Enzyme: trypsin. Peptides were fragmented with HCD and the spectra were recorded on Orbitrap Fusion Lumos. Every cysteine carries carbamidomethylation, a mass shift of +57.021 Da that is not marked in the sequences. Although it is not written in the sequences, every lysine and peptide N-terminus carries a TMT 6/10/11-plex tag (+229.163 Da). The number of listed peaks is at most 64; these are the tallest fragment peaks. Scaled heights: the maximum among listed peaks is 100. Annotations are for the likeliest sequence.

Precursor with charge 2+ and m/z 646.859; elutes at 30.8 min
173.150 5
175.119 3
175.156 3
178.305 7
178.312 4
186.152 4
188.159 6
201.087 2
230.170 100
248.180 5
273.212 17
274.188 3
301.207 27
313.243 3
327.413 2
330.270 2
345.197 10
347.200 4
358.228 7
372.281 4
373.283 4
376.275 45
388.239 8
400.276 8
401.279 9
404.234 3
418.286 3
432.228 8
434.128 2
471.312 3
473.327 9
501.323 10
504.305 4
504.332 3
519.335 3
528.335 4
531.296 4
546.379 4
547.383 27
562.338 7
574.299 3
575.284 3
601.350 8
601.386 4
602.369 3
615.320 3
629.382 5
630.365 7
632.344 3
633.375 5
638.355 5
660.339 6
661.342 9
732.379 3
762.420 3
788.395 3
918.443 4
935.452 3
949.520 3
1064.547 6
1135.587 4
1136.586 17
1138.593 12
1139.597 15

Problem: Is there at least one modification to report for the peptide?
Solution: No, nothing to report.

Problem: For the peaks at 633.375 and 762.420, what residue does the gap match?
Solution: For a gap of 129.045, the match is glutamate (E), with residue mass 129.043.

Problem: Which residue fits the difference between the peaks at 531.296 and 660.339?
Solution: The gap is 129.043, which matches glutamate (E), residue mass 129.043.

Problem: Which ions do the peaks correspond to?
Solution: 376.275 y(1) +K, 562.338 y(3) +GE, 633.375 y(4) +A, 762.420 y(5) +E, 345.197 b(1) +D, 432.228 b(2) +S, 531.296 b(3) +V, 660.339 b(4) +E, 788.395 b(6) +AG, 404.234 a(2), 632.344 a(4), 230.170 tag ion

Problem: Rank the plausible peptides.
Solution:
1. DSVEAGEK, probability 0.99

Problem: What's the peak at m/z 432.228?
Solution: The ion observed at m/z 432.228 is b(2). It represents the first 2 residues (DS), charge 1+.